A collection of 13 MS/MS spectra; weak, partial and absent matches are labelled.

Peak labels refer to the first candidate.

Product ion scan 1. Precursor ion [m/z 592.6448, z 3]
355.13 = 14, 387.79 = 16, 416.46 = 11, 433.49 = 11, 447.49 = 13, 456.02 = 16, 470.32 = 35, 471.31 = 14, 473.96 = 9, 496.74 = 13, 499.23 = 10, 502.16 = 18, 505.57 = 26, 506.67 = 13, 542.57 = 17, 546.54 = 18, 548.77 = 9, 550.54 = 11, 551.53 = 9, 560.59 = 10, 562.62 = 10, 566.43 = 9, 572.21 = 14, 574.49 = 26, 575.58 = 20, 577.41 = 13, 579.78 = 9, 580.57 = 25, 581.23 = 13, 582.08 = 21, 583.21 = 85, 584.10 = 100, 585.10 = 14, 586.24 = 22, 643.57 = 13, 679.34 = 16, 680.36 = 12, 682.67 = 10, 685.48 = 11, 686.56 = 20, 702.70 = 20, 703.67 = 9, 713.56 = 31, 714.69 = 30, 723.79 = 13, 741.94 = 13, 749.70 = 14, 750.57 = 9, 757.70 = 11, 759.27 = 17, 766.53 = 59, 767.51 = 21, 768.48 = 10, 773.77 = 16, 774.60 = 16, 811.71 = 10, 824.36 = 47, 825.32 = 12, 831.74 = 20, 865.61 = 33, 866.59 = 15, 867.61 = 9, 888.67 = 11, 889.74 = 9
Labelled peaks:
y4	550.54
y5	679.34
y6	766.53
y7	865.61
y7(2+)	433.49
y13(2+)	773.77
y14(2+)	824.36
b7	811.71
b8(2+)	456.02
b9(2+)	505.57
y6 iso1	767.51
y7 iso1	866.59
Call: KTGKPLWVVSEDMER isolated at M+1
Match confidence: confident
Chemical formula: C78H127N21O24S
Explained intensity: 23%

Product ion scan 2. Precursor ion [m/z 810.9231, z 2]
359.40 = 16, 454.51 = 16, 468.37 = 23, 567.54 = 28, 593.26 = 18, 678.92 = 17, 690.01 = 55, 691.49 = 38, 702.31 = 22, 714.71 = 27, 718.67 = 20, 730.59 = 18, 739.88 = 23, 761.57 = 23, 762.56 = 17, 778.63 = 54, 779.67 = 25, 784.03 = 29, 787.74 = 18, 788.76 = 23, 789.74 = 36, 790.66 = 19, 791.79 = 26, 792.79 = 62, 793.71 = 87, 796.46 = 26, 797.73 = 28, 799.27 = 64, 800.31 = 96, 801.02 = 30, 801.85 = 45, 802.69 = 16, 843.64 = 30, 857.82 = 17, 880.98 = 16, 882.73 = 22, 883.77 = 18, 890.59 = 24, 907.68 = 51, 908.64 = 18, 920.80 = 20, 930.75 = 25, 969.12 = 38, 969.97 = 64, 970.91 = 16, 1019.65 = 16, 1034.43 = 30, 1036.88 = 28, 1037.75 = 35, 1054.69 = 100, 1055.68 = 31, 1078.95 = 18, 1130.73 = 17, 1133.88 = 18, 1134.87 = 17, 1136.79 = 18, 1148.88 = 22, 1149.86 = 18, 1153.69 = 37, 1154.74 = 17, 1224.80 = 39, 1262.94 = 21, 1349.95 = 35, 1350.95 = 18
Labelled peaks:
y3	359.40
y5	691.49
y6	778.63
y7	907.68
y7(2+)	454.51
y8	1054.69
y9	1153.69
y10	1224.80
b5	468.37
b6	567.54
b7	714.71
b8	843.64
b9	930.75
b10	1148.88
b11	1262.94
b12	1349.95
y6-NH3	761.57
y7-NH3	890.59
y9-NH3	1136.79
b10-H2O	1130.73
precursor-H2O(2+)	801.85
y6 iso1	779.67
y7 iso1	908.64
y8 iso1	1055.68
b10 iso1	1149.86
y9 iso1	1154.74
b12 iso1	1350.95
Call: LAIVAVFESW(diox)NSPR
Match confidence: probable
Chemical formula: C74H113N19O22
Explained intensity: 42%

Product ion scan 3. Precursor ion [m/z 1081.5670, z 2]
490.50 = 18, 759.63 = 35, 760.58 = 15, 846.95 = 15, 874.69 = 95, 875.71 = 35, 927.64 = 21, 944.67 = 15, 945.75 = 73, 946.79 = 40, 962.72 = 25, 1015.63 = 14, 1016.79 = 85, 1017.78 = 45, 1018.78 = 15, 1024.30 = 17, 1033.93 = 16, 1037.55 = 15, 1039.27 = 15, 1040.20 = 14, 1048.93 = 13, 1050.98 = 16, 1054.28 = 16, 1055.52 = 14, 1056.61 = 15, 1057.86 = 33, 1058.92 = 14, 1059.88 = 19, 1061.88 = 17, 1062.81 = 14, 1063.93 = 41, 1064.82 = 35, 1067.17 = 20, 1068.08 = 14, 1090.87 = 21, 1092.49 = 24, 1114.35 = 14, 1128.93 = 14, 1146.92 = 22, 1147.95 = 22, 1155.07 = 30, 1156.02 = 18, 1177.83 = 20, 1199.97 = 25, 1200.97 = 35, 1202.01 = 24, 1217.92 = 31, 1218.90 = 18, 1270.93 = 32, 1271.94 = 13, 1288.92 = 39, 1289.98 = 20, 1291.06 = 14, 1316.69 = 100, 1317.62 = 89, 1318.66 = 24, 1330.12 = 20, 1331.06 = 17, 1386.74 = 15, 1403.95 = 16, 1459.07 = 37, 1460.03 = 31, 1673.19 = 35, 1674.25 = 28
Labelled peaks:
y7	759.63
y8	874.69
y9	945.75
y10	1016.79
y12	1200.97
y14	1459.07
y16	1673.19
b9	962.72
b11	1146.92
b12	1217.92
b13	1288.92
b14	1403.95
y9-H2O	927.64
b9-H2O	944.67
b10-H2O	1057.86
b11-H2O	1128.93
b12-H2O	1199.97
b13-H2O	1270.93
y4 or b5	490.50
y7 iso1	760.58
y8 iso1	875.71
y9 iso1	946.79
y10 iso1	1017.78
b10-H2O iso1	1058.92
y12 iso1	1202.01
b12 iso1	1218.90
b13-H2O iso1	1271.94
b13 iso1	1289.98
y14 iso1	1460.03
y16 iso1	1674.25
Call: YGGLVTIEEIAAAN(deam)GIVDLDK
Match confidence: probable
Chemical formula: C96H156N22O34
Explained intensity: 55%

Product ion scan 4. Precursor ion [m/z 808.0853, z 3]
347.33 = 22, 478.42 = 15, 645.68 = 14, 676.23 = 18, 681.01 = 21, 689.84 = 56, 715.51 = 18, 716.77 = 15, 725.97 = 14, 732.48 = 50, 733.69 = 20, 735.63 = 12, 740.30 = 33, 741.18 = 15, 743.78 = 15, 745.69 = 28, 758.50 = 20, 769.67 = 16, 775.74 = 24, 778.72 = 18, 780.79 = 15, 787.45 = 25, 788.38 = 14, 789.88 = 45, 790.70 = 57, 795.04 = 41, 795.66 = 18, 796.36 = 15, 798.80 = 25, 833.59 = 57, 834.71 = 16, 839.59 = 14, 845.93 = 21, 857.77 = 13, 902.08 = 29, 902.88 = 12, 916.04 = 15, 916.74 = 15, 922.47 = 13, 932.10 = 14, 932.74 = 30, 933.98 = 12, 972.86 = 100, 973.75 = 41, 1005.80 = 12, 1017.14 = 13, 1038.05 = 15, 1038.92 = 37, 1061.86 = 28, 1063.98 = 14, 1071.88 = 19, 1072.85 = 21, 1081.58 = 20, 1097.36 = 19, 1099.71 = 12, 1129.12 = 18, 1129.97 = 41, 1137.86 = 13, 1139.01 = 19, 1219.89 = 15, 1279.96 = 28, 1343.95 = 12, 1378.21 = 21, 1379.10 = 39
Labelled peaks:
y3	347.33
y4	478.42
y7	833.59
y8	932.74
y12(2+)	676.23
y13(2+)	740.30
y16(2+)	902.08
y19(2+)	1097.36
b6	732.48
b11(2+)	645.68
b12(2+)	681.01
b13(2+)	745.69
b14(2+)	795.04
b16(2+)	916.04
b17(2+)	972.86
b18(2+)	1038.05
b19(2+)	1081.58
b19-H2O(2+)	1072.85
y7 iso1	834.71
Call: EVFNELPLEFAAEVNQLMSLK isolated at M+1
Match confidence: confident
Chemical formula: C110H173N25O34S
Explained intensity: 37%

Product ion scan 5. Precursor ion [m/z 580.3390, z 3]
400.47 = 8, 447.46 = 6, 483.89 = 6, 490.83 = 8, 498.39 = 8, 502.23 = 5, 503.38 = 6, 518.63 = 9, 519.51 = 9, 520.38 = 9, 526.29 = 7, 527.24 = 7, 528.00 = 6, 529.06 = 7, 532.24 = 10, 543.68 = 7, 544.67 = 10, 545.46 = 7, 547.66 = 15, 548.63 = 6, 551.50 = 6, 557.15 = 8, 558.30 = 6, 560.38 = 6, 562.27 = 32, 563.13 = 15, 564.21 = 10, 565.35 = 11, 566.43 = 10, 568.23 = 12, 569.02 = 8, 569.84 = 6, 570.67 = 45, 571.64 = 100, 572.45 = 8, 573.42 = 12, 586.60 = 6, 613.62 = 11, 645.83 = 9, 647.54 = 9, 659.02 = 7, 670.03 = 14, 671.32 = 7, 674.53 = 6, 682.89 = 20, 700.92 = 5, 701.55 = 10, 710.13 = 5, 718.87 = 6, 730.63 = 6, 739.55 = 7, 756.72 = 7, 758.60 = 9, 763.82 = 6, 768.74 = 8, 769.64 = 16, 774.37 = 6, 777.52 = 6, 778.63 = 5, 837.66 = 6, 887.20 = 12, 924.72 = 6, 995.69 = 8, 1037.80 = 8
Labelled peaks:
y4	400.47
y6	570.67
y7	701.55
y8	758.60
y11(2+)	529.06
y16(2+)	756.72
b8	739.55
b11	1037.80
b13(2+)	613.62
b14(2+)	670.03
b6-H2O	551.50
Call: ILGLGDLGLQGMGIPVGK isolated at M+1
Match confidence: likely
Competing matches: ILGLGDLGIQGMGIPVGK isolated at M+1 (unlikely)
The I/L forms fit the peaks equally well.

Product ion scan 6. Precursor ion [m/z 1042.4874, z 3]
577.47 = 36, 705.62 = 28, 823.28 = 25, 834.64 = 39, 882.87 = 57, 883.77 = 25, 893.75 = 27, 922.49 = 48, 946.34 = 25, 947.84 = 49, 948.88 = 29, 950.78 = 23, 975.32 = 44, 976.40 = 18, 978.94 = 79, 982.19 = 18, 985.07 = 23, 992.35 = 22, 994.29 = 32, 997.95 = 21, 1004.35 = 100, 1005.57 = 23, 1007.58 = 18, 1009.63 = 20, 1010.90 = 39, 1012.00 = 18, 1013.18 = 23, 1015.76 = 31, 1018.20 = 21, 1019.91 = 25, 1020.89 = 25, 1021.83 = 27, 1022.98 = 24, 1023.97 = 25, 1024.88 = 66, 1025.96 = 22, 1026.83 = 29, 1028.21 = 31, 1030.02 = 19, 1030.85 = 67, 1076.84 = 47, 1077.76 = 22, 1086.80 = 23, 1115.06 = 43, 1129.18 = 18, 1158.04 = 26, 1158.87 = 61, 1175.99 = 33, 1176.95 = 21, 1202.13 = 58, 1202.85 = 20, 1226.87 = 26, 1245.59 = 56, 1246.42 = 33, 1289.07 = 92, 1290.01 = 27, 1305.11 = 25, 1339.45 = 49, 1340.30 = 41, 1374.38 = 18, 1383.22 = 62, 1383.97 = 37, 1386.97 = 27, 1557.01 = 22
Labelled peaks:
y5	577.47
y6	705.62
y7	834.64
y8	947.84
y9	1076.84
y10	1175.99
y11	1305.11
y16(2+)	978.94
y22(2+)	1245.59
y23(2+)	1289.07
y24(2+)	1339.45
y25(3+)	922.49
b25(3+)	882.87
y8 iso1	948.88
y9 iso1	1077.76
y10 iso1	1176.95
Call: DSSASTSSSSGSKPDEFYEVEIEKPYGIK isolated at M+1
Match confidence: probable
Chemical formula: C135H206N32O53
Explained intensity: 32%

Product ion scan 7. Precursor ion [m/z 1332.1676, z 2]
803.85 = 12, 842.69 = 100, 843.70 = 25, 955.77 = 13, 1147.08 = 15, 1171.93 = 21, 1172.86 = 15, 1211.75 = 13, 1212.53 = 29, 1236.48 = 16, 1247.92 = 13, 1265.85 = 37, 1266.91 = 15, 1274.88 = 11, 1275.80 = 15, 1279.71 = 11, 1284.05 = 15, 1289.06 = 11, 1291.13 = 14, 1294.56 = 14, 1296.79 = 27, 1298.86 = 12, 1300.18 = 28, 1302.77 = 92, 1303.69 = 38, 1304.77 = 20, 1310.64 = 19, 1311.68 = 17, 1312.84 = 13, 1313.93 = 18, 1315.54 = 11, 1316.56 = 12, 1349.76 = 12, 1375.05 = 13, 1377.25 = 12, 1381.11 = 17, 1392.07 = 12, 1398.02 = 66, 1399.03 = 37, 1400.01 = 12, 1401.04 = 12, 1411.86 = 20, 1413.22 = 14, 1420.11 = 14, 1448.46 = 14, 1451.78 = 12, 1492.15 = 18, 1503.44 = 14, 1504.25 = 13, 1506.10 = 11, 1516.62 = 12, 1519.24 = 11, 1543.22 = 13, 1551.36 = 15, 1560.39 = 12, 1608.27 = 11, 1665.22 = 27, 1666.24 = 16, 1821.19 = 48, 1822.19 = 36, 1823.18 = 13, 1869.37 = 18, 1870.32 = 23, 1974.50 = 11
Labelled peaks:
y7	842.69
y8	955.77
y10	1171.93
y12	1398.02
y14	1608.27
y15	1665.22
y17	1869.37
b11	1265.85
b13	1492.15
b16	1821.19
b11-H2O	1247.92
y7 iso1	843.70
y10 iso1	1172.86
b11 iso1	1266.91
y12 iso1	1399.03
y15 iso1	1666.24
b16 iso1	1822.19
y17 iso1	1870.32
Call: VWDFVFGM(ox)GPLPESEIPVETLQR isolated at M+1
Match confidence: possible

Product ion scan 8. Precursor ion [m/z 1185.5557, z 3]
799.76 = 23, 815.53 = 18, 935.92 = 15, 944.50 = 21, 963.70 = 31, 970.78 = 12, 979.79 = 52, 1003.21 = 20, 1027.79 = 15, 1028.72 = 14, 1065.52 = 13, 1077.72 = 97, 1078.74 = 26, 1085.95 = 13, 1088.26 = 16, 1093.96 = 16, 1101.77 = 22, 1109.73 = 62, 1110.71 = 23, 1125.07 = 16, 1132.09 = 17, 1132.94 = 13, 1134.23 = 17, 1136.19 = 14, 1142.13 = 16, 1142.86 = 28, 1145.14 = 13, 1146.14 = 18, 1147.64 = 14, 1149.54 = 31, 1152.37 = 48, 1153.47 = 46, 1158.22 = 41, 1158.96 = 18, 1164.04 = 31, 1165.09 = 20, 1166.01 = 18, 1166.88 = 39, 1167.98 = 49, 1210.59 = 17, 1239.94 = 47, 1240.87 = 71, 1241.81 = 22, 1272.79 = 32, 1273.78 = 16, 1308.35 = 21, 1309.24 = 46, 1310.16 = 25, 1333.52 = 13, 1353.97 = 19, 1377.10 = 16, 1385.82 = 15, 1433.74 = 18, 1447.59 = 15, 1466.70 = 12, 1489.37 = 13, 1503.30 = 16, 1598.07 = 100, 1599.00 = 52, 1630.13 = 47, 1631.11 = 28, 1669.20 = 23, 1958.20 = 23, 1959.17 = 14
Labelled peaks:
y8	1077.72
y9	1240.87
y10	1353.97
y12	1598.07
y12(2+)	799.76
y13	1669.20
y30(3+)	1142.86
b19	1958.20
b19(2+)	979.79
b22(2+)	1158.22
b23(2+)	1239.94
b19-H2O(2+)	970.78
b22-H2O(2+)	1149.54
y8 iso1	1078.74
y9 iso1	1241.81
y12 iso1	1599.00
b19 iso1	1959.17
Call: ETGW(diox)DTPIHVDAASGGFIAPFLYPDLEWDFR
Match confidence: unlikely

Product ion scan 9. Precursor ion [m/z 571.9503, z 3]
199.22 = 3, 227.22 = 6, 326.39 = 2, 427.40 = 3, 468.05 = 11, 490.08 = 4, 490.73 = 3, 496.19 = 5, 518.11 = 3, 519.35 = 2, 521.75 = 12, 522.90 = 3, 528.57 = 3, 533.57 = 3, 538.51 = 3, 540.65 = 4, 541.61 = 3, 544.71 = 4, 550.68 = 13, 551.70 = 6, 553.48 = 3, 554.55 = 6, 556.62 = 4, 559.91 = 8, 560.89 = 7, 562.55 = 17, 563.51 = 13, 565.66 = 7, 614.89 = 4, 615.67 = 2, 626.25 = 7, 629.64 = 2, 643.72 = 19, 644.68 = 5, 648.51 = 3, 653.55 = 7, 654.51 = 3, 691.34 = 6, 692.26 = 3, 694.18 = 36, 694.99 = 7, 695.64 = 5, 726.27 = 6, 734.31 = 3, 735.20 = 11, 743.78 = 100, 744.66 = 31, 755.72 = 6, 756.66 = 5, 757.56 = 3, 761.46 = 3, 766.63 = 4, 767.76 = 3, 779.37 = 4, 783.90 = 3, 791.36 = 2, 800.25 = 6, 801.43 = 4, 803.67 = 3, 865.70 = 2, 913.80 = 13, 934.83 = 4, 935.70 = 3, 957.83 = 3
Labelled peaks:
y8(2+)	468.05
y13(2+)	735.20
b7	779.37
b10-H2O(2+)	521.75
Call: M(ox)PSMGQMPAIDLHLR isolated at M+1
Match confidence: likely

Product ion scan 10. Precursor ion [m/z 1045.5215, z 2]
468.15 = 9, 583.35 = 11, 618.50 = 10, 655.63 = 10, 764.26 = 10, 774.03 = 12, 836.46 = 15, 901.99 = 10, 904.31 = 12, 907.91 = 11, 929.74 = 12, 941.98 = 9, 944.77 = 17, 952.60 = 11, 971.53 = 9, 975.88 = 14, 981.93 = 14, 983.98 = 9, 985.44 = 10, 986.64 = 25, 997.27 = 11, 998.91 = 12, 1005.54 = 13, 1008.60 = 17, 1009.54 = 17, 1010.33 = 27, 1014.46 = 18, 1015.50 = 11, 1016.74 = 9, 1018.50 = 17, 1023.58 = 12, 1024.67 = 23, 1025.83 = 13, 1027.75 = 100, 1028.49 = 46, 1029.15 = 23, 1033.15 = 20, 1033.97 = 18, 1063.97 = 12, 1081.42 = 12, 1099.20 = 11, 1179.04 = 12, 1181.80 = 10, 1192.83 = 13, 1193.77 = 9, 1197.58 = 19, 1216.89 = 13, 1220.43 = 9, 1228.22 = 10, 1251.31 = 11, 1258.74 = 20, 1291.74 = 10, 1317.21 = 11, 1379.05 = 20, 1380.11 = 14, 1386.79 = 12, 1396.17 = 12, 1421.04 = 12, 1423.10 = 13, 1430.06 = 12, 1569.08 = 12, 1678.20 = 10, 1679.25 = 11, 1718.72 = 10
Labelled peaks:
y5	618.50
y9	1192.83
y10	1291.74
y11	1379.05
y14	1678.20
b6	583.35
b10	1027.75
b14-H2O	1569.08
y9 iso1	1193.77
y11 iso1	1380.11
y14 iso1	1679.25
Call: DLLAGIESVEW(diox)QVNELDK
Match confidence: unlikely

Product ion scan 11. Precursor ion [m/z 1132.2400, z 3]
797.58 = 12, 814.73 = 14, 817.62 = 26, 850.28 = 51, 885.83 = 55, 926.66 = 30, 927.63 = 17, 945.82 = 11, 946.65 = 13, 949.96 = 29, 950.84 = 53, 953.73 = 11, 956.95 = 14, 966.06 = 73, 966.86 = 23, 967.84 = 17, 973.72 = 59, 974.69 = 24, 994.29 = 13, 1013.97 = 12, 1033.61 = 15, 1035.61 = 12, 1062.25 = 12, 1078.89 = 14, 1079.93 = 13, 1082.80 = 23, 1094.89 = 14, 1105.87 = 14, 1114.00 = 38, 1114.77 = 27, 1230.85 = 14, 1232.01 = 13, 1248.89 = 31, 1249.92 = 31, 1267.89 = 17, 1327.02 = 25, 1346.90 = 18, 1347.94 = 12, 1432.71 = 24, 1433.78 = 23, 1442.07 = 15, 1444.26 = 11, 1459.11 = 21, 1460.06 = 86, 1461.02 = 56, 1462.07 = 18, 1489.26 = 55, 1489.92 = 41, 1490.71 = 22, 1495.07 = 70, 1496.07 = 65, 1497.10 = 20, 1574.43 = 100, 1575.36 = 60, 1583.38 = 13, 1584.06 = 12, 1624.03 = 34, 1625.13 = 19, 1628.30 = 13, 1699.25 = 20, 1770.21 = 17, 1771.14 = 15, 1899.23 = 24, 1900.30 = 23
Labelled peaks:
y13	1327.02
y15	1495.07
y16	1624.03
b8	817.62
b10	973.72
b13	1346.90
b14	1460.06
b17	1699.25
b17(2+)	850.28
b18	1770.21
b18(2+)	885.83
b19	1899.23
y10-H2O	953.73
b14-H2O	1442.07
a10	945.82
b22(2+) or y11-H2O	1082.80
b10 iso1	974.69
b13 iso1	1347.94
b14 iso1	1461.02
y15 iso1	1496.07
y16 iso1	1625.13
b18 iso1	1771.14
b19 iso1	1900.30
Call: FGLSADILGVEEDLPAAAEPAPEEAAADILSTPL isolated at M+2
Match confidence: probable
Chemical formula: C151H238N34O54
Explained intensity: 43%

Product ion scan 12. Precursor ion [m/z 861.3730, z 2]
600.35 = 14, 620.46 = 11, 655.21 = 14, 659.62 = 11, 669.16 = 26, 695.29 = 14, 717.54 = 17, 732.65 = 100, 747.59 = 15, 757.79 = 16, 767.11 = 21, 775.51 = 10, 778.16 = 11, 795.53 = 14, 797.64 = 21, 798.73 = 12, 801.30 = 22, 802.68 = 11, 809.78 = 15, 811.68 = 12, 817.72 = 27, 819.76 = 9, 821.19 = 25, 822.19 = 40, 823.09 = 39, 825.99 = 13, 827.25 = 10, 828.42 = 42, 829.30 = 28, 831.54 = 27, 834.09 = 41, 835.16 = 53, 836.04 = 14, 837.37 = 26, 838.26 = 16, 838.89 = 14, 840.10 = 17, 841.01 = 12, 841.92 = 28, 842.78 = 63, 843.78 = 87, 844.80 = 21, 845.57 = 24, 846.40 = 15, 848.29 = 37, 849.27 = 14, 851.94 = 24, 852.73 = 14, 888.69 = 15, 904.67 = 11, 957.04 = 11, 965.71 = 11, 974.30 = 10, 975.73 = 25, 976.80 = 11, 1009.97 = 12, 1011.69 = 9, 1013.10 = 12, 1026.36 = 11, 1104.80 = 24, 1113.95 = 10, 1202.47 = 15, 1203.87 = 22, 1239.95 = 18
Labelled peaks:
y8	717.54
y10	831.54
y11	888.69
y12	975.73
y13	1104.80
y14	1203.87
y16(2+)	732.65
b6	747.59
y12 iso1	976.80
Call: EEPYVESGGGGGAGQN(deam)GR
Match confidence: unlikely

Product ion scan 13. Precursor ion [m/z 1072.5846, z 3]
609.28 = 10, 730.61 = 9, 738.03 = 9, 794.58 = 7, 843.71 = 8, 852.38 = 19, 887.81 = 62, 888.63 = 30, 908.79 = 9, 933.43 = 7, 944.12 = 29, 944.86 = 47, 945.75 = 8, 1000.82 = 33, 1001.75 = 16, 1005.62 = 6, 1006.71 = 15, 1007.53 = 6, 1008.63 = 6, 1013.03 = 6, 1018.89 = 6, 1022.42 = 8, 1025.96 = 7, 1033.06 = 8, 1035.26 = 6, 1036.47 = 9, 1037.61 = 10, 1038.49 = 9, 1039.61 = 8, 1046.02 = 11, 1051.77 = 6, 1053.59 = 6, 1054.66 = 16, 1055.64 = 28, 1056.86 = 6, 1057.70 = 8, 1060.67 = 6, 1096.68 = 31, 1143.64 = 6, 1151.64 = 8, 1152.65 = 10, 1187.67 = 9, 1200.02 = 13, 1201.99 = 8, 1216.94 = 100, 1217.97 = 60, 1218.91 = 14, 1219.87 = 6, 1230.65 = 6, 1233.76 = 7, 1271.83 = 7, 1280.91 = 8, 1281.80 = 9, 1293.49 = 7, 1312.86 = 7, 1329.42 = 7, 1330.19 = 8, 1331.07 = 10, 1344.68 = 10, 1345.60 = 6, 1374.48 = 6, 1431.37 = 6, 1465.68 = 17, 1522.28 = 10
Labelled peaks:
y6	730.61
y7	843.71
y8	1006.71
y10	1216.94
y10(2+)	609.28
y11	1330.19
b9	1037.61
b11	1233.76
b14(2+)	794.58
b15(2+)	852.38
b16(2+)	887.81
b17(2+)	944.12
b18(2+)	1000.82
y11-NH3	1312.86
b20-H2O(2+)	1096.68
b24(2+) or b12-NH3	1344.68
y8 iso1	1007.53
y10 iso1	1217.97
Call: SGVM(ox)IFEQEPVQILDALLPLYLNSQLLR
Match confidence: probable
Chemical formula: C147H239N35O43S
Explained intensity: 48%

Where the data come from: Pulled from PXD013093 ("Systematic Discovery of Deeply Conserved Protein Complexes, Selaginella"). Source organism: Selaginella moellendorffii. The peptides come from proteins digested with trypsin. The instrument was Orbitrap Fusion Lumos. Fragment m/z values are accurate only to about 0.5.